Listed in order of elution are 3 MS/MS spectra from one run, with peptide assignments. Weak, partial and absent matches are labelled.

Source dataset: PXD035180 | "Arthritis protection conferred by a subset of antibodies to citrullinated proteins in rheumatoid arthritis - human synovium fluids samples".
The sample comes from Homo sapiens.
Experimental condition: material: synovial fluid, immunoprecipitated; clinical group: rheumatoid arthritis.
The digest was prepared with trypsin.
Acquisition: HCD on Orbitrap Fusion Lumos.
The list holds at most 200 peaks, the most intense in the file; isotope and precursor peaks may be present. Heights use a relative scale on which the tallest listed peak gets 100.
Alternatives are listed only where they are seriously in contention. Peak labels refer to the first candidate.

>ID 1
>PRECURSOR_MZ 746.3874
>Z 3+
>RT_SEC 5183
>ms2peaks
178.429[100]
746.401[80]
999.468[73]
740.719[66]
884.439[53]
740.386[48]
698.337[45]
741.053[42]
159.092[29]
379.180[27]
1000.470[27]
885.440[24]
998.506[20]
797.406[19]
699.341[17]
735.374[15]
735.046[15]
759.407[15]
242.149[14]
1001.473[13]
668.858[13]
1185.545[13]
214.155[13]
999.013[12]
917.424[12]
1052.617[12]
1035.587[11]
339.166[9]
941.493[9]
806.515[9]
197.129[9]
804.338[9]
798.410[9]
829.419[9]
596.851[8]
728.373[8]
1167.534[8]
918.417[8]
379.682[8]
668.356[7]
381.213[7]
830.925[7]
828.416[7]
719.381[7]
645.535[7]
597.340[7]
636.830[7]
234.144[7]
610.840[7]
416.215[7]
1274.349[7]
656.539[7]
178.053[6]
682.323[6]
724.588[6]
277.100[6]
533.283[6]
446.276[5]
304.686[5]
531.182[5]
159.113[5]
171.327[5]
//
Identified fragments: 159.092 imm(W) | 214.155 a2 | 234.144 y2 | 242.149 b2 | 339.166 b3-NH3 | 381.213 y3 | 531.182 internal-DNWD | 610.840 b10-H2O²⁺ | 668.356 b11-H2O²⁺ | 668.858 b11-NH3²⁺ | 698.337 y6 | 699.341 y6+i | 740.386 p-H2O³⁺ | 740.719 p-H2O³⁺+i | 741.053 p-H2O³⁺+2i | 797.406 y7 | 798.410 y7+i | 806.515 b7-NH3 | 884.439 y8 | 885.440 y8+i | 941.493 y16²⁺ | 998.506 y17²⁺ | 999.013 y17²⁺+i | 999.468 y9 | 1000.470 y9+i | 1001.473 y9+2i | 1035.587 b9-NH3 | 1052.617 b9 | 1167.534 y10-H2O | 1185.545 y10
Proposed sequence: QLNLKLLDNWDSVTS[Formyl]TFSK (45%) / QLNLKLLDNWDSVT[Formyl]STFSK (25%) / QLNLKLLDNWDSVTST[Formyl]FSK (25%)

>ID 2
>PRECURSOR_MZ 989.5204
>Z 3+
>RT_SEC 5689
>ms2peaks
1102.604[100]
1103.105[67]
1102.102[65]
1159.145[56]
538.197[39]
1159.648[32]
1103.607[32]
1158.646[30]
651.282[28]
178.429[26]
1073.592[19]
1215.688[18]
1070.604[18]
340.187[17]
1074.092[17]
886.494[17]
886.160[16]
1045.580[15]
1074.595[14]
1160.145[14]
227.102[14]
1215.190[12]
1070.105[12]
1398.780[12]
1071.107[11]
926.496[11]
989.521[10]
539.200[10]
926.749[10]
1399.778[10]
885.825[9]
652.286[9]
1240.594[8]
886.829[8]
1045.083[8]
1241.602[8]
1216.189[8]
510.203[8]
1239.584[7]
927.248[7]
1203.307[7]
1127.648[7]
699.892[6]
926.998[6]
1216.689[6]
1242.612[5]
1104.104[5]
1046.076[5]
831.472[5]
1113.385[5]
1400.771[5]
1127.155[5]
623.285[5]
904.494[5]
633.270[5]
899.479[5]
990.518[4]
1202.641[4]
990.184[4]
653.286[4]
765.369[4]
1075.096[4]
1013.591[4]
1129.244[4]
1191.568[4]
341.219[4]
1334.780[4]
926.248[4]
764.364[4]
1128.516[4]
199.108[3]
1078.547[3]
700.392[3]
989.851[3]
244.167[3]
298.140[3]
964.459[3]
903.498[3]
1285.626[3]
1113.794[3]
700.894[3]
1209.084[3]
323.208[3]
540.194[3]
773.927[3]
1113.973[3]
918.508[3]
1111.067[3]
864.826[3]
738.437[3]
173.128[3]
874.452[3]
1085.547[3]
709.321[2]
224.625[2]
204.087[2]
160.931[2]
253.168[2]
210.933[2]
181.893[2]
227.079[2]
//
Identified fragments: 298.140 internal-APE | 323.208 internal-PPK | 340.187 internal-PEL | 341.219 internal-LLGG | 510.203 a5 | 538.197 b5 | 539.200 b5+i | 623.285 a6 | 633.270 b6-H2O | 651.282 b6 | 652.286 b6+i | 653.286 b6+2i | 699.892 y12²⁺ | 700.392 y12²⁺+i | 700.894 y12²⁺+2i | 764.364 b7 | 885.825 y24³⁺ | 886.160 y24³⁺+i | 886.494 y24³⁺+2i | 886.829 y24³⁺+3i | 903.498 y15²⁺ | 989.521 p³⁺ | 989.851 p³⁺+i | 990.184 p³⁺+2i | 990.518 p³⁺+3i | 1045.083 y18²⁺ | 1045.580 y18²⁺+i | 1046.076 y18²⁺+2i | 1070.105 y20-CH4SO²⁺ | 1070.604 y20-CH4SO²⁺+i | 1071.107 y20-CH4SO²⁺+2i | 1073.592 y19²⁺ | 1074.092 y19²⁺+i | 1074.595 y19²⁺+2i | 1075.096 y19²⁺+3i | 1102.102 y20²⁺ | 1102.604 y20²⁺+i | 1103.105 y20²⁺+2i | 1103.607 y20²⁺+3i | 1158.646 y21²⁺ | 1159.145 y21²⁺+i | 1159.648 y21²⁺+2i | 1160.145 y21²⁺+3i | 1215.190 y22²⁺ | 1215.688 y22²⁺+i | 1216.189 y22²⁺+2i | 1216.689 y22²⁺+3i | 1334.780 y12-CH4SO | 1398.780 y12 | 1399.778 y12+i | 1400.771 y12+2i
Proposed sequence: C[Pyro-carbamidomethyl]PAPELLGGPSVFLFPPKPKDTLM[Oxidation]ISR (35%)

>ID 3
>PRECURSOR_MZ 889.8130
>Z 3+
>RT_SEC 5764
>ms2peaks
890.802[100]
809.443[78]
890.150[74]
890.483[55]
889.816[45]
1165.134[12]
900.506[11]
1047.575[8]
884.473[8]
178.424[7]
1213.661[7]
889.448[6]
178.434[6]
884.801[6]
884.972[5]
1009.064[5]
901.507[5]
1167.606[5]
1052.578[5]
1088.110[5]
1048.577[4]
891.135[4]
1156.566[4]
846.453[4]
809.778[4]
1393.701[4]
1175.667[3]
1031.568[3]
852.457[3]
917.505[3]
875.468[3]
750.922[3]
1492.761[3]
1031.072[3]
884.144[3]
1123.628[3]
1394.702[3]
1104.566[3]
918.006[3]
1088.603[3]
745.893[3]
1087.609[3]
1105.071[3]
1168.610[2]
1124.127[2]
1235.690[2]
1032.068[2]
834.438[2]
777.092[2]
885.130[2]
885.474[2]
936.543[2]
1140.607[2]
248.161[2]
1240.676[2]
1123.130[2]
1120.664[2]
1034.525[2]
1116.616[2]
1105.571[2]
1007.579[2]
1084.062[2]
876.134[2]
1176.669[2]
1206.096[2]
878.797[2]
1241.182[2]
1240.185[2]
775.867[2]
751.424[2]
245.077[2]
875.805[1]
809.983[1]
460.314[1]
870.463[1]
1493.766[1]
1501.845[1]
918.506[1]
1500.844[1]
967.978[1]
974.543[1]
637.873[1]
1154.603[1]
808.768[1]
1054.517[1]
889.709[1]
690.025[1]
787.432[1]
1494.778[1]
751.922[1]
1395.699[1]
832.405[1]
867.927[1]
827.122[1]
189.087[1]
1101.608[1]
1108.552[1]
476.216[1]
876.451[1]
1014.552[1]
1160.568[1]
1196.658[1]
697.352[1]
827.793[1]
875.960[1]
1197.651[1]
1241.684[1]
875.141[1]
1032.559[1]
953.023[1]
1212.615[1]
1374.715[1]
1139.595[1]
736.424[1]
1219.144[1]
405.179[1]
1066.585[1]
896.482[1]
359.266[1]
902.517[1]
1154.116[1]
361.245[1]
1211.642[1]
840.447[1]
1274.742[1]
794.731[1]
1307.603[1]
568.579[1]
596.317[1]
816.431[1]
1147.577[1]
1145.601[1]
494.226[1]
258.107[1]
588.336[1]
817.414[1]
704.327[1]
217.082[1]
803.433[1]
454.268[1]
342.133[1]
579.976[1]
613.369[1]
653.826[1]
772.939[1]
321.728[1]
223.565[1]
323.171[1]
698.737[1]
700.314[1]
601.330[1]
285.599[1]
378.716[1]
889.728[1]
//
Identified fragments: no assignments
Proposed sequence: unknown